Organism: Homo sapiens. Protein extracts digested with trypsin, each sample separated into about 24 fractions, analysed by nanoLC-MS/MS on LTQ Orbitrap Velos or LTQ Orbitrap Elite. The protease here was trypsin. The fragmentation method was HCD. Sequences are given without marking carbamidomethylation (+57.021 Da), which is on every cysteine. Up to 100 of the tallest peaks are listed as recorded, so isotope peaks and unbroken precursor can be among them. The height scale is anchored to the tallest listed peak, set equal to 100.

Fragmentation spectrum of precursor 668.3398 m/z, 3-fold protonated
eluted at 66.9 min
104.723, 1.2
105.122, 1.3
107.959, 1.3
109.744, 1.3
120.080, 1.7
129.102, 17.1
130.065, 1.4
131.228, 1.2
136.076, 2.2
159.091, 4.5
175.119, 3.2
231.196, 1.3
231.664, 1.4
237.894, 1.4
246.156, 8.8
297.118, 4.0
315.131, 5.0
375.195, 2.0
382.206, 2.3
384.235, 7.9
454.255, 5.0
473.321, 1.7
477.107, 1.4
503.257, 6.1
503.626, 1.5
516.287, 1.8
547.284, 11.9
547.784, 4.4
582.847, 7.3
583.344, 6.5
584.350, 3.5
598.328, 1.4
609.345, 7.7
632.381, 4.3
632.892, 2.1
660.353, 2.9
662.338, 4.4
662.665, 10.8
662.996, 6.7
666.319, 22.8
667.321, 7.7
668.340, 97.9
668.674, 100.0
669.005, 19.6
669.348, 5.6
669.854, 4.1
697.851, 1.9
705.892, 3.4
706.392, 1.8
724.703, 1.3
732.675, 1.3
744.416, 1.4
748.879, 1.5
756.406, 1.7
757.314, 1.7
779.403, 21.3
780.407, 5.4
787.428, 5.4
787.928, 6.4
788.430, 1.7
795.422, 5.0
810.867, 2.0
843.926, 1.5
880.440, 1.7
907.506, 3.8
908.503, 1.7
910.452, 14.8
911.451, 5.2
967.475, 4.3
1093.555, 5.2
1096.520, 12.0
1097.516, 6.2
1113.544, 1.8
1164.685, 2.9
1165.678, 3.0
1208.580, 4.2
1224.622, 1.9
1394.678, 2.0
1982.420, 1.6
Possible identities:
1. RLNPQWDGEKLYQEAR [almost certain, 99%]
Elemental formula: C88H135N27O27
Error: -2.2 ppm
Protein: Lactoperoxidase (LPO, P22079)
Residues: 399-414
Observed mass: 2001.998 Da
Stretches of unproven order: R1-N3, P4-Q5
Fragment assignments:
* 668.674 = parent³⁺ 13C
* 668.340 = parent³⁺
* 666.319 = y5
* 779.403 = y6
* 669.005 = parent³⁺ 13C2
* 910.452 = b7
* 1096.520 = b9
* 547.284 = y9²⁺
* 662.665 = parent-NH3³⁺
* 246.156 = y2
* 384.235 = b3
* 609.345 = b5
* 667.321 = y5 13C
* 662.996 = parent-NH3³⁺ 13C
* 1097.516 = b9 13C
* 503.257 = y4
* 780.407 = y6 13C
* 911.451 = b7 13C
* 1093.555 = y9
* 454.255 = y7²⁺
* 795.422 = b6
* 159.091 = immonium W
* 547.784 = y9²⁺ 13C
* 662.338 = parent-H2O³⁺
* 967.475 = b8
* 1208.580 = y10
* 907.506 = y7
* 175.119 = y1
* 660.353 = b11-H2O²⁺
* 136.076 = immonium Y
* 375.195 = y3
* 1394.678 = y11
* 1224.622 = b10
* 697.851 = y11²⁺
* 908.503 = y7 13C